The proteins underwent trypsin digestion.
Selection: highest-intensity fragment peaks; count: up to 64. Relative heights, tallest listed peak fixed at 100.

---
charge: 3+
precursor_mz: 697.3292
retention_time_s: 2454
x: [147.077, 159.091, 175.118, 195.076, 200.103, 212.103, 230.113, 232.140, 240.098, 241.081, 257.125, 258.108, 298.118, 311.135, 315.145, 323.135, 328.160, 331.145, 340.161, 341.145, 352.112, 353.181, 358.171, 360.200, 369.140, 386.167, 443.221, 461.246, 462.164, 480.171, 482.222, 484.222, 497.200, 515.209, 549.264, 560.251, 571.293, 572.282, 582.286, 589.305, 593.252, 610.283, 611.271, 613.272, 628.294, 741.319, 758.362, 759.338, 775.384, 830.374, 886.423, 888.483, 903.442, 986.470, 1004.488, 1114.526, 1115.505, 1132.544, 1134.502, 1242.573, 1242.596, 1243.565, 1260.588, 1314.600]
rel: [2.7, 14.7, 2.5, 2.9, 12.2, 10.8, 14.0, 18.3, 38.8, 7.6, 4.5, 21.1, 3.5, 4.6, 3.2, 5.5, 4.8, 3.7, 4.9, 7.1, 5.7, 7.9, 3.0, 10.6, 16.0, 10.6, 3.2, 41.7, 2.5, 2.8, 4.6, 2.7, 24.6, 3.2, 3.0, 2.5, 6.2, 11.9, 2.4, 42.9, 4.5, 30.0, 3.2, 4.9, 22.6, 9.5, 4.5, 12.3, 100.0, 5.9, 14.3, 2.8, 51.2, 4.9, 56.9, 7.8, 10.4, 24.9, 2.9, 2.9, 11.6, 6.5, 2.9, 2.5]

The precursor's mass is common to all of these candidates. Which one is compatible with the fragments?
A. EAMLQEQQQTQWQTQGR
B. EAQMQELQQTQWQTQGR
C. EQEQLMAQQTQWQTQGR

Option C. The matched b and y ions number 11 for A, 11 for B and 14 for C.

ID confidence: 99%
Labelled peaks: 159.091 [W immonium] | 175.118 [y1] | 200.103 [AQ internal] | 230.113 [a2] | 232.140 [y2] | 240.098 [b2-H2O] | 241.081 [b2-NH3] | 257.125 [QQ internal] | 258.108 [b2] | 315.145 [QW internal] | 328.160 [AQQ internal] | 331.145 [MAQ internal] | 340.161 [QQT-H2O internal] | 358.171 [QQT internal] | 360.200 [y3] | 369.140 [b3-H2O] | 386.167 [QEQ internal] | 443.221 [y7-H2O++] | 461.246 [y4] | 497.200 [b4-H2O] | 515.209 [b4] | 571.293 [y5-H2O] | 572.282 [y5-NH3] | 589.305 [y5] | 610.283 [b5-H2O] | 611.271 [b5-NH3] | 628.294 [b5] | 741.319 [b6-H2O] | 758.362 [y6-NH3] | 759.338 [b6] | 775.384 [y6] | 830.374 [b7] | 886.423 [y7-NH3] | 903.442 [y7] | 1004.488 [y8] | 1132.544 [y9] | 1242.596 [y10-H2O]